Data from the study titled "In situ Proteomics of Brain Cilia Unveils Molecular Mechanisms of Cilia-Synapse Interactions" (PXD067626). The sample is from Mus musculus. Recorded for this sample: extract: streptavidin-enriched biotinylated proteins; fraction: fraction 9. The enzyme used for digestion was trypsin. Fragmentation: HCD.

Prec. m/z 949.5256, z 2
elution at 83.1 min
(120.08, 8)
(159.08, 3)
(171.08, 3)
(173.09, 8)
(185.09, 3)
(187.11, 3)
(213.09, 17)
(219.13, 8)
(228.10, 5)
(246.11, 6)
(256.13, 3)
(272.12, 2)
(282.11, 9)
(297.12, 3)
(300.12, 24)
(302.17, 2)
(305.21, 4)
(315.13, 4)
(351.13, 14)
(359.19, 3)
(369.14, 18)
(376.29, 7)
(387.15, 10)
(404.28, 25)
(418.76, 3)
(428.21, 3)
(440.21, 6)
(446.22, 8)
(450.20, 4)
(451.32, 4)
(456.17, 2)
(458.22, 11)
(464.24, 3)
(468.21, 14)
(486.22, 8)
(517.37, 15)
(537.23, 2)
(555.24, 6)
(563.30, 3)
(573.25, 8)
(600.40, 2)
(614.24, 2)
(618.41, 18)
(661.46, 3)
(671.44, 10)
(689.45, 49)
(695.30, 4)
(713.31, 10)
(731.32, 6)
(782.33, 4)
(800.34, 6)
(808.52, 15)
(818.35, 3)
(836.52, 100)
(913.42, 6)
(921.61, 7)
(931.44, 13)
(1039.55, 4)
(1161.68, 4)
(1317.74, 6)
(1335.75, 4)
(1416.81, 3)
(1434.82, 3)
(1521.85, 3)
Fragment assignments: 219.13 (y2 +SL); 464.24 (y5 +SGT); 563.30 (y6 +V); 404.28 (b1 +[+304.2071]-V); 517.37 (b2 +L); 618.41 (b3 +T); 689.45 (b4 +A); 836.52 (b5 +F); 1161.68 (b8 +LPD); 1335.75 (b10 +SS); 1434.82 (b11 +V); 1521.85 (b12 +S); 302.17 (y3-H2O); 359.19 (y4-H2O); 446.22 (y5-H2O); 931.44 (y10-H2O); 600.40 (b3-H2O); 671.44 (b4-H2O); 1317.74 (b10-H2O); 1416.81 (b11-H2O); 376.29 (a1); 661.46 (a4); 808.52 (a5); 159.08 (int. GT); 173.09 (int. TA); 185.09 (int. PD-CO); 187.11 (int. SV); 213.09 (int. PD); 228.10 (int. SGT-H2O); 246.11 (int. SGT); 282.11 (int. PDS-H2O); 300.12 (int. PDS); 387.15 (int. PDSS); 486.22 (int. PDSSV); 573.25 (int. PDSSVS); 120.08 (immonium F); 305.21 (intact tag)
Likeliest peptide: [+304.2071]-VLTAFLPDSSVSGTSL
Conf.: 99%
Molecular formula: C79[13C]7H141N17[15N]2O28
Precursor mass error: -0.1 ppm
Explained intensity: 73%
Protein match: Protein furry homolog (Fry, E9Q8I9)
Location: 3005-3020
Species: Mus musculus
Observed mass: 1897.037 Da
Stretches of unproven order: L6-D8, G13-T14, S15-L16